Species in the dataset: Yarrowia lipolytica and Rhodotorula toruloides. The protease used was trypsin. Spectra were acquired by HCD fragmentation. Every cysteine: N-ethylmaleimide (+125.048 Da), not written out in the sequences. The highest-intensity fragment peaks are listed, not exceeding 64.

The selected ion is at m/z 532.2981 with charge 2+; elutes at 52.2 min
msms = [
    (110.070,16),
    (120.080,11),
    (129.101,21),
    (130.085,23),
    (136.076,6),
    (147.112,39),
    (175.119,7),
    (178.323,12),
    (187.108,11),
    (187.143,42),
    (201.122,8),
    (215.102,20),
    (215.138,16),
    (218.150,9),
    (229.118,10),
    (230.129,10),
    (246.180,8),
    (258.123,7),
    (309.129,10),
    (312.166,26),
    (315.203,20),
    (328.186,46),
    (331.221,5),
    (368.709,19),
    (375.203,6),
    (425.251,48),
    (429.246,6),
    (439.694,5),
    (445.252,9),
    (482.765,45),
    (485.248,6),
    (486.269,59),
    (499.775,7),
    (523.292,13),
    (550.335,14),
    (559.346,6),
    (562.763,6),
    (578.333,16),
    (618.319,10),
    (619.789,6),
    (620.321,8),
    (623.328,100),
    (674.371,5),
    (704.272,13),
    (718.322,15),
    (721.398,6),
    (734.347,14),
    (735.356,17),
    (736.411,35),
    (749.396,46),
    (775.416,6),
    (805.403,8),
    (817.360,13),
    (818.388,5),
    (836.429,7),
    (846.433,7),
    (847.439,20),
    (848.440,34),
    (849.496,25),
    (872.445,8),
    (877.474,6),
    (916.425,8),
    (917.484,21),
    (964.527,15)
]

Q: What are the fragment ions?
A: 110.07 -> imm. H, 129.10 -> y1-H2O, 130.09 -> y1-NH3, 147.11 -> y1, 187.11 -> a2, 201.12 -> y2-NH3, 215.10 -> b2, 218.15 -> y2, 229.12 -> DL internal, 309.13 -> HGN internal, 312.17 -> y6^2+, 315.20 -> y3, 328.19 -> b3, 368.71 -> y7^2+, 375.20 -> b7^2+, 425.25 -> y8^2+, 429.25 -> y4, 482.77 -> y9^2+, 486.27 -> y5, 523.29 -> p-H2O^2+, 550.34 -> a5, 578.33 -> b5, 623.33 -> y6, 721.40 -> a7, 736.41 -> y7, 749.40 -> b7, 849.50 -> y8, 917.48 -> b9, 964.53 -> y9

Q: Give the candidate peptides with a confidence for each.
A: VDLLHGNPAK (99%)

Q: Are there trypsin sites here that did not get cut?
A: The peptide contains none.

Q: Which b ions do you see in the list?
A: b2, b3, b5, b7 and b9.

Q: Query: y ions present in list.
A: y1, y2, y3, y4, y5, y6, y7, y8 and y9.